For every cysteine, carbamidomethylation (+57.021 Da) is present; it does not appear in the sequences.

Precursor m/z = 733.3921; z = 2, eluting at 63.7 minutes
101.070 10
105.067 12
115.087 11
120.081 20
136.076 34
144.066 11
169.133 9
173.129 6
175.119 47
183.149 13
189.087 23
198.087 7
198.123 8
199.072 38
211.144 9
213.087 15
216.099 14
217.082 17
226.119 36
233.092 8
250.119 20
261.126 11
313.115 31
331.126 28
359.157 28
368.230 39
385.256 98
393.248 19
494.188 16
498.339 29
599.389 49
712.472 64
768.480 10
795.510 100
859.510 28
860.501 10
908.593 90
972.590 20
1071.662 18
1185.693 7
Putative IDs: {"DTNYLM(ox)LTIPIR": "almost certain"}
Elemental formula: C65H108N16O20S | Bonds covered: 9 of 11 | Observed mass: 1464.770 Da | Order not fixed by the main ion series: D1-T2, P10-I11
Fragment assignments:
  175.119 y1
  385.256 y3
  498.339 y4
  599.389 y5
  712.472 y6
  859.510 y7
  972.590 y8
  217.082 b2
  331.126 b3
  494.188 b4
  368.230 y3-NH3
  795.510 y7-CH4SO
  908.593 y8-CH4SO
  1071.662 y9-CH4SO
  199.072 b2-H2O
  313.115 b3-H2O
  189.087 a2
  183.149 internal-IP-CO
  198.087 internal-TN-H2O
  211.144 internal-IP
  216.099 internal-TN
  261.126 internal-LM(ox)
  136.076 immonium Y

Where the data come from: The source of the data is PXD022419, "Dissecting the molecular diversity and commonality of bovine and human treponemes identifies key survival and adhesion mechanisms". Experimental condition: organism: Treponema pedis; material: cell pellet. Digestion was done with trypsin. MS/MS acquired on Q Exactive.